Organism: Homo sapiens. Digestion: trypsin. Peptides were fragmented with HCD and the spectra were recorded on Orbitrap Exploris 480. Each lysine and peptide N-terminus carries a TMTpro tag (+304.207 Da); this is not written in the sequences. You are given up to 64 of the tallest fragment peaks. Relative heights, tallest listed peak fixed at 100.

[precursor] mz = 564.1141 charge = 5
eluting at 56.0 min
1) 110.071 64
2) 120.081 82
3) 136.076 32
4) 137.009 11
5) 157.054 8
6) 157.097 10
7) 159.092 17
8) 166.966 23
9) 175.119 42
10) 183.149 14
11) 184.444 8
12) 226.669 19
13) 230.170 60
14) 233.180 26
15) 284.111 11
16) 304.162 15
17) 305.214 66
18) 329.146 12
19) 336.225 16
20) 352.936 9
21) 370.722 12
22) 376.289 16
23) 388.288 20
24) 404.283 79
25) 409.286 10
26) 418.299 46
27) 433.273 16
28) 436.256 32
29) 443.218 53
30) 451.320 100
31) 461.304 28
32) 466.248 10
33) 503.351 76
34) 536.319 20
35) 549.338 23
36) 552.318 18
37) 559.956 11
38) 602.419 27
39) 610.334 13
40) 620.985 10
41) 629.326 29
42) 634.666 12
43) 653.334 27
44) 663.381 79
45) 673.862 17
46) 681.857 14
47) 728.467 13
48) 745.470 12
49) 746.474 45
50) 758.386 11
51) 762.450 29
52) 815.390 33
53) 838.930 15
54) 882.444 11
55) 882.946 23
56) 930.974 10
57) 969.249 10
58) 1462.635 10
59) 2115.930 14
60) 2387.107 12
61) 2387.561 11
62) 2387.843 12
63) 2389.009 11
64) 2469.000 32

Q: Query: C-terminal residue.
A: Arginine (R).

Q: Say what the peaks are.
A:
404.283 → b1+
503.351 → b2+
305.214 → intact tag
110.071 → imm(H)
443.218 → y3+
746.474 → b5+
175.119 → y1+
602.419 → b3+
653.334 → y14+++
552.318 → y6++
673.862 → y8++
159.092 → imm(W)
376.289 → a1+
838.930 → y11++
728.467 → b5-H2O+
329.146 → int. PSGS
882.444 → y12++
758.386 → y9-NH3++
620.985 → y13+++
930.974 → y13++

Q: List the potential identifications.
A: VVVSGLPPSGSWQDLKDHMR (0.99)

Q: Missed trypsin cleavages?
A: 1 missed, following K16.

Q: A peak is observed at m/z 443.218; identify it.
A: Peak at m/z 443.218, assigned y3+: the last 3 residues (HMR), charge 1+.

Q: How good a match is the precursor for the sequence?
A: With a calculated m/z of 564.1133, the error comes to +1.5 ppm.

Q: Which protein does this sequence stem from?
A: Serine/arginine-rich splicing factor 1 (SRSF1, Q07955), residues 123 to 142.